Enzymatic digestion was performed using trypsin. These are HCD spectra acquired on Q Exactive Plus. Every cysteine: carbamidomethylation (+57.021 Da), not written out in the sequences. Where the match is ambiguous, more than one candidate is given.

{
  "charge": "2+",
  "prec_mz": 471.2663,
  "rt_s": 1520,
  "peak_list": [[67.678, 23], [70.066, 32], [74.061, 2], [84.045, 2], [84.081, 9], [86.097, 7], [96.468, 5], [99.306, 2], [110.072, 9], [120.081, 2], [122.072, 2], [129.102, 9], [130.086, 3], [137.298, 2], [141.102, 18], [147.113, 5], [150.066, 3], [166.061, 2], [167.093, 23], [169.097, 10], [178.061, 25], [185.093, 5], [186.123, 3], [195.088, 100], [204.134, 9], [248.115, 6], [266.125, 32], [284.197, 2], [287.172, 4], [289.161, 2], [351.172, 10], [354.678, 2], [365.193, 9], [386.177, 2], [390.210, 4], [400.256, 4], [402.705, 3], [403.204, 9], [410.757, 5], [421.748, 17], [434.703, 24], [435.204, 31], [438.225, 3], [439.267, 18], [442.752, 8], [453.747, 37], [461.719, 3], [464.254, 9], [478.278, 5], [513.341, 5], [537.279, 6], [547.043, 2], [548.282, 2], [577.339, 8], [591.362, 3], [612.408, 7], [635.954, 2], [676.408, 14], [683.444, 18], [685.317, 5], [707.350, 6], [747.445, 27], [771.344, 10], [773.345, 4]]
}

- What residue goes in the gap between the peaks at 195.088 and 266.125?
  The interval measures 71.037 and matches alanine (A), residue mass 71.037.

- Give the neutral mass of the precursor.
  940.518 Da, where the mass equals 2 times (m/z − 1.00728).

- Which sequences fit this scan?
  GHAVILM(ox)GK - very strong

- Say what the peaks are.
  147.113 [y1], 204.134 [y2], 351.172 [y3], 464.254 [y4], 577.339 [y5], 676.408 [y6], 747.445 [y7], 442.752 [y8²⁺], 195.088 [b2], 266.125 [b3], 365.193 [b4], 478.278 [b5], 591.362 [b6], 129.102 [y1-H2O], 130.086 [y1-NH3], 186.123 [y2-H2O], 287.172 [y3-CH4SO], 400.256 [y4-CH4SO], 513.341 [y5-CH4SO], 612.408 [y6-CH4SO], 683.444 [y7-CH4SO], 410.757 [y8-CH4SO²⁺], 248.115 [b3-H2O], 167.093 [a2], 439.267 [precursor-CH4SO²⁺], 284.197 [int AVI], 84.081 [immonium K-NH3], 86.097 [immonium L/I], 110.072 [immonium H]

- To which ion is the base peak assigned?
  m/z 195.088 is assigned as b2, that is, the first 2 residues (GH), charge 1+.